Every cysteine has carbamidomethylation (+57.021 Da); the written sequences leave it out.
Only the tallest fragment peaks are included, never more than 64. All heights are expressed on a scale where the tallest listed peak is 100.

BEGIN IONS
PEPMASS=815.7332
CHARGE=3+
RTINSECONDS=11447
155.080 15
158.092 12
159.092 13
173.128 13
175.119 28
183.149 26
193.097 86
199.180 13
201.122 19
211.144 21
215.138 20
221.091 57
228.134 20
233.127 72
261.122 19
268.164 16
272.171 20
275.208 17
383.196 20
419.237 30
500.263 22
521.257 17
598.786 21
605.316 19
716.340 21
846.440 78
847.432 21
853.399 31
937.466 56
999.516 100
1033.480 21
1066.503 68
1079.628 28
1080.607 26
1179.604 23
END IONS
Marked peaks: y1 +R (175.119), y2 +P (272.171), y3 +F (419.237), y4 +W (605.316), y7 +ANF (937.466), y8 +E (1066.503), y9 +I (1179.604), y14++ (846.440), b8 (853.399), y1-NH3 (158.092), immonium W (159.092)
Best candidate: ALHTSDEVLNDAIEANFWFPR, 90%
Mods: none
Elemental formula: C111H161N29O34
Calculated monoisotopic mass: 2444.1761 Da
Mass error: +0.7 ppm
Share of listed intensity explained: 35%
Cleavages seen: 9 of 20
Source protein: NAD-dependent malic enzyme (maeA, Q9HYD5)
Position in protein: 535-555
Protein's organism: Pseudomonas aeruginosa

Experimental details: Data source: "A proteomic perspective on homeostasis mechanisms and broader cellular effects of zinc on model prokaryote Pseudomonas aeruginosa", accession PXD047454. Source species: Pseudomonas aeruginosa PAO1. Sample conditions: material: cells; medium: M9 minimal medium; time: 16 h (mid-log phase). Cleaved with trypsin. Instrument: Q Exactive.